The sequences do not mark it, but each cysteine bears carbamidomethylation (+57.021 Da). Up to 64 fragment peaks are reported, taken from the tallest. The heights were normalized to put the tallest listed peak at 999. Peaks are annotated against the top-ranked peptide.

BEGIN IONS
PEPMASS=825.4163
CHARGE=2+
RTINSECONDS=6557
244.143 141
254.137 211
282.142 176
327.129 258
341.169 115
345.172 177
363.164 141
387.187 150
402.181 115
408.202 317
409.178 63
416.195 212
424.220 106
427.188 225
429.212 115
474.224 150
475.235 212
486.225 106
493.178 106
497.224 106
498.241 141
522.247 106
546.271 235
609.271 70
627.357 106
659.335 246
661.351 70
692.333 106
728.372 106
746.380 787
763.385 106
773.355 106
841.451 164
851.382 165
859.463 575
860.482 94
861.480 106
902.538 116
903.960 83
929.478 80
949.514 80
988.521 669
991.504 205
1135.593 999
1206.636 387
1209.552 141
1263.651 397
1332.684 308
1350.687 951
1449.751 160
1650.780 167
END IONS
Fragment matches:
| m/z | ion |
|---|---|
| 475.235 | y4 |
| 546.271 | y5 +A |
| 746.380 | y7 +SL |
| 859.463 | y8 +L |
| 988.521 | y9 +E |
| 1135.593 | y10 +F |
| 1206.636 | y11 +A |
| 1263.651 | y12 +G |
| 1350.687 | y13 +S |
| 1449.751 | y14 +V |
| 387.187 | b4 |
| 991.504 | b10 |
| 728.372 | y7-18 |
| 841.451 | y8-18 |
| 1332.684 | y13-18 |
| 773.355 | b8-18 |
Possible sequences:
- EAVSGAFELSLAEGNR | 0.99
Precursor mass error: +7.5 ppm
Intensity explained: 57%
Backbone bonds with an ion: 11 of 15
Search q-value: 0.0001
Measured neutral mass: 1648.818 Da
Order not shown by the fragments: E1-A2, E13-R16

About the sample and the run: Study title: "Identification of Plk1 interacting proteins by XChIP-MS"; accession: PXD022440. Sample: Xenopus laevis. The sample: material: chromatin immunoprecipitate from sperm nuclei replicated in egg extract; extract: formaldehyde cross-linked chromatin immunoprecipitation, in-gel tryptic digest. The peptides result from digestion with trypsin. Run on TripleTOF 4600.